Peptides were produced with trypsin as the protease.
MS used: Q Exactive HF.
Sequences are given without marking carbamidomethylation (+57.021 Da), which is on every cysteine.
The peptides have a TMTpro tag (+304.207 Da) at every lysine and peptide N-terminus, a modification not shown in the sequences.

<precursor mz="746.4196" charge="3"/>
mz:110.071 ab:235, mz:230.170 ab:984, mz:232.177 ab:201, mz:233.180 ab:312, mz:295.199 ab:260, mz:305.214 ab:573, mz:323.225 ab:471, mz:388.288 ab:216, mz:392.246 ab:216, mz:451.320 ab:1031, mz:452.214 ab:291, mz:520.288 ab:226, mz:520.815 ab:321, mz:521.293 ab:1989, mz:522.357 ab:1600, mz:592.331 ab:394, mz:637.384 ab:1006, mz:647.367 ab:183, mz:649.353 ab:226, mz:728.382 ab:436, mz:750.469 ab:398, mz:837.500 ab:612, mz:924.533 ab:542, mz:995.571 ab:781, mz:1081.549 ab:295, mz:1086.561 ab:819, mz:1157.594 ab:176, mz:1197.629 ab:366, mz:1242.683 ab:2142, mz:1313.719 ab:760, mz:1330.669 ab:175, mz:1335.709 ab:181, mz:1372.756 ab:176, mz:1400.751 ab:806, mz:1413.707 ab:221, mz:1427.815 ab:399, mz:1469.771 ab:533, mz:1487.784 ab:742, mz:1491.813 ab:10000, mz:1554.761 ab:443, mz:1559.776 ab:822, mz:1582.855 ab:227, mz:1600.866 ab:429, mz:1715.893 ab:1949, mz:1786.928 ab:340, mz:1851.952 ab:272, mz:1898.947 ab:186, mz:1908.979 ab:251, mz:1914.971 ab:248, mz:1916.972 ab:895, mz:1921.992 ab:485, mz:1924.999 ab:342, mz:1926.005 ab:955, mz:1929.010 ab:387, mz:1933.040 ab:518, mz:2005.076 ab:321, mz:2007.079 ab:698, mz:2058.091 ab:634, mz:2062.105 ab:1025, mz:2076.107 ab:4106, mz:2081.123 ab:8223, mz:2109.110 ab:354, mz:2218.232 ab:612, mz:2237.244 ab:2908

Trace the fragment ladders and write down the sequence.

Precursor neutral mass is 2236.237 Da (m/z 746.4196, charge state 3+).

y series, read from the C-terminus, beginning at water plus a proton (19.018):
y1 451.320: +432.302 = K(+304.21)
y2 522.357: +71.037 = A
y3 637.384: +115.027 = D
y4 750.469: +113.085 = L/I
y5 837.500: +87.031 = S
y6 924.533: +87.033 = S
y7 995.571: +71.038 = A
y9 1197.629: +202.058 = a gap consistent with A + M, or D + S
y11 1413.707: +216.078 = a gap consistent with D + T, or E + S
End of the y ladder to MH+: 823.54 = a gap consistent with K(+304.21) + S, after taking off the terminal +304.21

With a proton (1.007) as the starting point, the b ladder from the N-terminus reads:
b1 392.246: +391.239 = S with the terminal +304.21
b? 1242.683: +850.437 = an open gap
b? 1313.719: +71.036 = A
b? 1400.751: +87.032 = S
b? 1487.784: +87.033 = S
b? 1600.866: +113.082 = L/I
b? 1715.893: +115.027 = D
b? 1786.928: +71.035 = A
Between the last b ion and the whole peptide (MH+ - H2O): 432.31 = K(+304.21)

Joining the ladders at b 392.246 and y 1413.707: 432.30 = K(+304.21)

Partial sequence: SK<gap 216.078><gap 202.058>ASSLDAK. Leu and Ile weigh the same, so both are written L.

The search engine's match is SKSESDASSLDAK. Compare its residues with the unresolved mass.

216.078 Da is SE, whose residues add up to 216.075.
202.058 Da is SD, whose residues add up to 202.059.
The whole peptide comes to 2236.237 Da, against 2236.237 measured.

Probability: 99%
What each peak is:
2237.244  precursor
1242.683  b6
1715.893  b11
522.357  y2
451.320  y1
637.384  y3
1400.751  b8
995.571  y7
1313.719  b7
1487.784  b9
837.500  y5
305.214  cleaved tag
924.533  y6
1469.771  b9-18
1600.866  b10
750.469  y4
1197.629  y9
1786.928  b12
520.815  b4^2+
1582.855  b10-18
1413.707  y11
392.246  b1
1372.756  a8